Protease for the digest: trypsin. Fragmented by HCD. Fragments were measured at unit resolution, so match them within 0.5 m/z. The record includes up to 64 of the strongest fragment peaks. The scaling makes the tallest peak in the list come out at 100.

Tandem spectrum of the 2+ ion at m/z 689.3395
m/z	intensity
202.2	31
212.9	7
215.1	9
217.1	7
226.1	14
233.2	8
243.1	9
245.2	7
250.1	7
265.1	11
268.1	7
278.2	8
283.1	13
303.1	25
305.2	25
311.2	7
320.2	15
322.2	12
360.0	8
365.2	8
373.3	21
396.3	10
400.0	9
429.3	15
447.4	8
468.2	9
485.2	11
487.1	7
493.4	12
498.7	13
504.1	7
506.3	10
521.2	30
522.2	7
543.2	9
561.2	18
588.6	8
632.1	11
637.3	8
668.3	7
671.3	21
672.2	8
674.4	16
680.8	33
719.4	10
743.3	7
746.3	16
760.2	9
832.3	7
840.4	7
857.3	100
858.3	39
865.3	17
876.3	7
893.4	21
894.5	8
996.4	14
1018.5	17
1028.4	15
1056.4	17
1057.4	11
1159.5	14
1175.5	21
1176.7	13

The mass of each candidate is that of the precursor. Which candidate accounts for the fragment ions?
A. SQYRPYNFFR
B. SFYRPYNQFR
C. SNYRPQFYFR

C
For the b and y ions, the match counts are 5 for A, 2 for B and 16 for C.

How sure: 99%
Ions assigned: 202.2 -> b2; 305.2 -> y2-17; 322.2 -> y2; 365.2 -> b3; 429.3 -> y6^2; 468.2 -> y3-17; 485.2 -> y3; 504.1 -> b4-17; 521.2 -> b4; 522.2 -> b4 iso1; 743.3 -> y5-17; 746.3 -> b6; 760.2 -> y5; 840.4 -> y6-17; 857.3 -> y6; 858.3 -> y6 iso1; 865.3 -> a7; 876.3 -> b7-17; 893.4 -> b7; 894.5 -> b7 iso1; 996.4 -> y7-17; 1028.4 -> a8; 1056.4 -> b8; 1057.4 -> b8 iso1; 1159.5 -> y8-17; 1175.5 -> a9